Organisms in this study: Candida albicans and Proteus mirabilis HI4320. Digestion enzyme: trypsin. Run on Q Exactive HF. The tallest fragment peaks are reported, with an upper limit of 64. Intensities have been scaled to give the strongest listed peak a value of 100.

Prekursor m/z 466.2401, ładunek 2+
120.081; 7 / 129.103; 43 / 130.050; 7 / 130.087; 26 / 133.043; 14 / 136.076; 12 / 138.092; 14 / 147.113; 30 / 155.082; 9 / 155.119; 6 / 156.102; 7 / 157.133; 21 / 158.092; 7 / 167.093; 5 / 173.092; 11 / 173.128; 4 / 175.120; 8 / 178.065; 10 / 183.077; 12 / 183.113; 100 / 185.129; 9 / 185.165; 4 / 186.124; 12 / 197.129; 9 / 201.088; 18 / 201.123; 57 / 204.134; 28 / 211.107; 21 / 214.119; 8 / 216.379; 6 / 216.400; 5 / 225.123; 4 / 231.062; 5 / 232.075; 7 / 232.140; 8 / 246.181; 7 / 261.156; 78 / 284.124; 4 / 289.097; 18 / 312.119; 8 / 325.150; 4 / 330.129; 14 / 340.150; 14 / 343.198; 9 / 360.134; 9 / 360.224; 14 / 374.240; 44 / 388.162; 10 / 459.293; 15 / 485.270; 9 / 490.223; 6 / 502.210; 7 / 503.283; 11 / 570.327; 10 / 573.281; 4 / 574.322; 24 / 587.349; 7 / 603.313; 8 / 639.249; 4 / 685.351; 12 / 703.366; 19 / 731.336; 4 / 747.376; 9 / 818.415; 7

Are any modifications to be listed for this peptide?
No reportable modification.

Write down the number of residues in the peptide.
Length: 9 residues.

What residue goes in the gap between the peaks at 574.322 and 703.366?
The two peaks differ by 129.044; this matches glutamate (E), residue mass 129.043.

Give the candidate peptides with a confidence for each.
#1 EVEAELGGK 0.99

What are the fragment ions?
{"129.103": "y1-18", "130.087": "y1-17", "147.113": "y1", "186.124": "y2-18", "201.123": "a2", "204.134": "y2", "211.107": "b2-18", "261.156": "y3", "312.119": "internal EAE-18", "330.129": "internal EAE", "340.150": "b3-18", "374.240": "y4", "485.270": "y5-18", "503.283": "y5", "574.322": "y6", "685.351": "y7-18", "703.366": "y7"}
Another precursor seems to contribute: LAC[Carbamidomethyl]QVNVK, 2+, precursor 466.26. Ions: b2 185.129, y2 246.181, y3 360.224, y4 459.293, y5 587.349, y7 818.415